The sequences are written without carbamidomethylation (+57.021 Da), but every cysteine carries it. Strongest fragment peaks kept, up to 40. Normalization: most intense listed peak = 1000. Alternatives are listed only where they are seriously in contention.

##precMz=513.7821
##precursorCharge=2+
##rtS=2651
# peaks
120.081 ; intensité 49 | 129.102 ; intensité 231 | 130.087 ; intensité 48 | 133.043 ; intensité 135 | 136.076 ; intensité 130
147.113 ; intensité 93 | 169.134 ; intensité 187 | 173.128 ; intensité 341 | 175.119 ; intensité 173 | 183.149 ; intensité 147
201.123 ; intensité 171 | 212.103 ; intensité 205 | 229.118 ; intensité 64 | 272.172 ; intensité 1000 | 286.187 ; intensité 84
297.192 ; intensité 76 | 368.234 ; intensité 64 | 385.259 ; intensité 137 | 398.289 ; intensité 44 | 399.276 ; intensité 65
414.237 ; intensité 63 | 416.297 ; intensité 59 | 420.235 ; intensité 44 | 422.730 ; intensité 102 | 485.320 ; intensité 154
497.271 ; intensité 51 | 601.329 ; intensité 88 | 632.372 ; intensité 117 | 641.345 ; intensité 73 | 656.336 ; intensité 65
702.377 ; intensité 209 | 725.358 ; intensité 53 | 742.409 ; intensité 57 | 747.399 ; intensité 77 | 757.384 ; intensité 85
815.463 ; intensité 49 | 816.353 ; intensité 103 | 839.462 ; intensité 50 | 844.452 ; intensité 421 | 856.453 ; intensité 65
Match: GGPLTITDPR (99%)
Formula: C44H75N13O15 | Precursor mass error: -0.9 ppm | Intensity explained: 32% | Cleavages seen: 5 of 9 | Protein's organism: Fervidobacterium pennivorans | Observed mass: 1025.550 Da | Stretches of unproven order: G1-P3, I6-D8
What each peak is: 272.172 [y2+] | 702.377 [y6+] | 212.103 [b3+] | 175.119 [y1+] | 601.329 [y5+] | 815.463 [y7+]

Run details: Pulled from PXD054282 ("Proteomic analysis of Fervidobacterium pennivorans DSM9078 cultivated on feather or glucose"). Source species: Fervidobacterium pennivorans DSM 9078. Experimental condition: strain: DSM 9078; genome: CP003260. Protease for the digest: trypsin. The measurements were made on Orbitrap Exploris 480.